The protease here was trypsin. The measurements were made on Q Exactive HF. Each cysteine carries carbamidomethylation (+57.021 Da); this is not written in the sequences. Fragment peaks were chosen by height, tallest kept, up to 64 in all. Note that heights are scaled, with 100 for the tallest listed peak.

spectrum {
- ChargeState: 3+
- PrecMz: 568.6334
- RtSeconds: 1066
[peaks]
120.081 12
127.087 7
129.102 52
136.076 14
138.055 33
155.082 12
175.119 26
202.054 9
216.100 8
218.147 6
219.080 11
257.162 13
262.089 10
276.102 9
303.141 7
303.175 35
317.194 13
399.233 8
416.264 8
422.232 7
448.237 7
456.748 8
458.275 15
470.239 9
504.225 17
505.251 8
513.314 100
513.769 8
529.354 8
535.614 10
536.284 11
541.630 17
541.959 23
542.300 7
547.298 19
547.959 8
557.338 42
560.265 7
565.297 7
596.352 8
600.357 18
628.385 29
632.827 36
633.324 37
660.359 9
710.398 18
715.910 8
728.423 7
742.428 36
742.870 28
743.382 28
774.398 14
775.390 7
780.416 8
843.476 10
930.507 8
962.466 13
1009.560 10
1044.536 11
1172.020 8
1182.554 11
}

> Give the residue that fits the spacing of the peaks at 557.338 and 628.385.
That is a gap of 71.047, so it matches alanine (A) (residue mass 71.037).

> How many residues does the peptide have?
Length: 16 residues.

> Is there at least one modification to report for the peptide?
Yes. The peptide carries the following: oxidation on M11.

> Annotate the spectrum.
175.119 -> y1, 257.162 -> y5++, 317.194 -> y3, 399.233 -> y4-NH3, 416.264 -> y4, 422.232 -> b8++, 456.748 -> b9-H2O++, 458.275 -> b4, 513.314 -> y5, 513.769 -> b10-H2O++, 557.338 -> b5, 596.352 -> y6-CH4SO, 628.385 -> b6, 660.359 -> y6, 710.398 -> y7-CH4SO, 742.428 -> b7, 774.398 -> y7, 843.476 -> b8, 930.507 -> b9, 962.466 -> y9, 1044.536 -> b10

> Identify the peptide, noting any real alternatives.
RTSLVANTSNM(+15.99)PVAAR, secure

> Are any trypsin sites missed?
The chain stayed uncut after R1, which makes 1.

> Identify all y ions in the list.
y1, y3, y4, y5, y6, y7 and y9.

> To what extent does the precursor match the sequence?
With a calculated m/z of 568.6334, the error comes to 0.0 ppm.

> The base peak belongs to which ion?
m/z 513.314 is y5: the last 5 residues (PVAAR), charge 1+.